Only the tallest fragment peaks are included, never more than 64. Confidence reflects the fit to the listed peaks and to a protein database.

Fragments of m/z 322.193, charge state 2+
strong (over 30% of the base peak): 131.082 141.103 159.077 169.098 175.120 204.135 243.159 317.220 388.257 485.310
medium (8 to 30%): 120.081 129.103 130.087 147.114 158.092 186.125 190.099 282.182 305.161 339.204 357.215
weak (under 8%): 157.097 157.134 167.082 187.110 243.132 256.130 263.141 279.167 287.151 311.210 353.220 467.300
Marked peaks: y1 +K (147.114), y2 +G (204.135), y3 +I (317.220), y4 +A (388.257), y5 +P (485.310), y5 2+ (243.159), b2 +AS (159.077), b3 +P (256.130), y1-H2O (129.103), y1-NH3 (130.087), y2-H2O (186.125), y2-NH3 (187.110), a2 (131.082), int PA-CO (141.103), int PA (169.098), int PAI (282.182), int PAIG (339.204)
Candidate sequences:
* ASPAIGK, 0.98
Chemical formula: C28H50N8O9
Explained intensity: 82%
Bond coverage: 5 of 6

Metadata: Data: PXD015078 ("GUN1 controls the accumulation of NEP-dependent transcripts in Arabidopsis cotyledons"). The sample was taken from Arabidopsis thaliana. Soluble proteins from ground 6 DAS seedlings in HEPES buffer, short SDS-PAGE, in-gel trypsin digestion; nanoLC on a 40 cm C18 column, 60 min gradient, Q Exactive HF DDA (top 30). Conditions of this sample: strain: Col-0; genotype: wild type; material: seedlings (cotyledons); treatment: lincomycin; time: 6 days after sowing; extract: soluble protein fraction. Proteins were cut into peptides with trypsin.